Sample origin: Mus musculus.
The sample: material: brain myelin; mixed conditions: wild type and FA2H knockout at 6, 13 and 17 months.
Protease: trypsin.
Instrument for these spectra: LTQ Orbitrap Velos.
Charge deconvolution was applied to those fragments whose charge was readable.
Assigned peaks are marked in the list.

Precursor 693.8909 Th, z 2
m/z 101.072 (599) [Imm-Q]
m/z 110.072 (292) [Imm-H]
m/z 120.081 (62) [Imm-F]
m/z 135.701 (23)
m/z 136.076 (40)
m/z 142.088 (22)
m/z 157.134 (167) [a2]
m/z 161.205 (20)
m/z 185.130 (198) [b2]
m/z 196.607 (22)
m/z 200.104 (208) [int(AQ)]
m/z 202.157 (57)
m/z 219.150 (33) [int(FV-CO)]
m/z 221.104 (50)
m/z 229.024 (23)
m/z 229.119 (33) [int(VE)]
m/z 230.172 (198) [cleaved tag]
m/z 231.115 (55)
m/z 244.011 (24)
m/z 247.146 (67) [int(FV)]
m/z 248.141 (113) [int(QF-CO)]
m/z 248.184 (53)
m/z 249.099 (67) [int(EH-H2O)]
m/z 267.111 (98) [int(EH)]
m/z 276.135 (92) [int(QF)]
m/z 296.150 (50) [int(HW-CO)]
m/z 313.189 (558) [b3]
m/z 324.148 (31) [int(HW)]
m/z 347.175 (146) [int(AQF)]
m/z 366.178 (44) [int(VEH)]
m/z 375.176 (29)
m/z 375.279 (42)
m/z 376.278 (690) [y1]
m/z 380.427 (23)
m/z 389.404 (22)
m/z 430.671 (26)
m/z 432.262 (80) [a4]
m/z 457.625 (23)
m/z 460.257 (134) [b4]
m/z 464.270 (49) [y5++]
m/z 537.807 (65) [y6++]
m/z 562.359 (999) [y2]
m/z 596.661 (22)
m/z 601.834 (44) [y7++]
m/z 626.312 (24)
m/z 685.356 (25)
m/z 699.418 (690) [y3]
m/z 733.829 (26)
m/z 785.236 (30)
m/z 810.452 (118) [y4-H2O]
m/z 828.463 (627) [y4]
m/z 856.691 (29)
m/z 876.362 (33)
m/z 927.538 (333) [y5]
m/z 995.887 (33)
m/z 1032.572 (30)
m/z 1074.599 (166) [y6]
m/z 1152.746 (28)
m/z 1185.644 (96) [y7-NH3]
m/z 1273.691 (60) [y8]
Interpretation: LAQFVEHWK(+229.16)
Estimated probability: 99%
Could also be: nothing close
PTMs: a TMT 6/10/11-plex tag on K9; Elemental formula: C64[13C]4H100N15[15N]O15; Backbone bonds with an ion: 8 of 8; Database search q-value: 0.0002; Protein match: Spectrin alpha chain, non-erythrocytic 1 (Sptan1, P16546); Residues: 1845-1853; Organism: Mus musculus; Stretches of unproven order: none